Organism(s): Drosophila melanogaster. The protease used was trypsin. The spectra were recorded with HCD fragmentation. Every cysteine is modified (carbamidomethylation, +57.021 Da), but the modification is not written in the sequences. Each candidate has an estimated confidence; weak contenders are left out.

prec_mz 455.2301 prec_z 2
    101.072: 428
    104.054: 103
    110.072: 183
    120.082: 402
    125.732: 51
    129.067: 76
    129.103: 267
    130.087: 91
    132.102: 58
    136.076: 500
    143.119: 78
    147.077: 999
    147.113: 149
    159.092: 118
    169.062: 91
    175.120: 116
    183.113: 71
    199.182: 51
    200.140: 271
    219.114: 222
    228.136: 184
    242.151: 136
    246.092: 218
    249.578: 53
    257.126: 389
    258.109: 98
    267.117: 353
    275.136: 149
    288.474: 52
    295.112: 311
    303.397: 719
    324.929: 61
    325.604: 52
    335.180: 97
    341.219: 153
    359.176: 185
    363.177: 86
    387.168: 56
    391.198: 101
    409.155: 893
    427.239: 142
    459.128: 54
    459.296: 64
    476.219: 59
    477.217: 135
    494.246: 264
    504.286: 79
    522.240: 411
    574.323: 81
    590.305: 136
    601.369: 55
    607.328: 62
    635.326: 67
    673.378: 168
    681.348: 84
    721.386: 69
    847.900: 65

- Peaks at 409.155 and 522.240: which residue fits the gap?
  The two peaks differ by 113.085; this matches leucine or isoleucine (L/I), residue mass 113.084.

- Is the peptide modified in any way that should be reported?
  None to report.

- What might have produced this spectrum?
  YMNLLQGA (confident, 98%)

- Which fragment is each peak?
  immonium Q 101.072 | immonium M 104.054 | y2-H2O 129.067 | immonium Y 136.076 | y2 147.077 | y3-H2O 257.126 | y3-NH3 258.109 | a2 267.117 | y3 275.136 | b2 295.112 | internal NLL 341.219 | internal MNL 359.176 | b3 409.155 | a4 494.246 | b4 522.240 | a5 607.328 | b5 635.326

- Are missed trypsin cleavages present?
  Count: 0.

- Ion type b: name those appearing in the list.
  b2, b3, b4 and b5.

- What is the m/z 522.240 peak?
  m/z 522.240: b4, the first 4 residues (YMNL), charge 1+.